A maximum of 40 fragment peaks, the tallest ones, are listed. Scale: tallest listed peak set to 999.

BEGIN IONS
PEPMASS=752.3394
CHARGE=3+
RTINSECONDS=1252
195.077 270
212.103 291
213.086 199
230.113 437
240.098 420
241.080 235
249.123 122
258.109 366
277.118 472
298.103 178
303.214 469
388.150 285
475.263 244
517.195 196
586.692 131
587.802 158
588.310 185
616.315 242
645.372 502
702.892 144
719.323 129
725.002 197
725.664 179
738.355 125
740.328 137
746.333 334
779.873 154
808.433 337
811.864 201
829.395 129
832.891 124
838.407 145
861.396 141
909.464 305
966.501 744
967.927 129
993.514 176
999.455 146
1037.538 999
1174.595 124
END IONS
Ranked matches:
* QEFEVM[Oxidation]ED[Carbamidomethyl]HAGTYGLGDRK (possible, 45%)
* QEFEVM[Oxidation]E[Carbamidomethyl]DHAGTYGLGDRK (unlikely, 30%)
* none of these (unlikely, 25%)
Precursor neutral mass: 2253.996 Da
Fragment assignments (best match):
230.113: a2+
240.098: b2-H2O+
241.080: b2-NH3+
249.123: int. EF-CO
258.109: b2+
277.118: int. EF
303.214: y2+
388.150: b3-NH3+
475.263: y4+
517.195: b4-NH3+
587.802: y11++
645.372: y6+
738.355: y13++
746.333: precursor-H2O+++
808.433: y7+
811.864: y14++
829.395: y15-CH4SO++
861.396: y15++
966.501: y9+
999.455: y17++
1037.538: y10+
1174.595: y11+

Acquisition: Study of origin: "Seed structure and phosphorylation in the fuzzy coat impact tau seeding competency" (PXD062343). Sample: Homo sapiens. The sample: treatment: GSK3 beta + SAPK4 (MAPK13) + CK1 delta kinases. Digestion: trypsin. The fragmentation method was HCD, and the measurements were made on Orbitrap Exploris 480.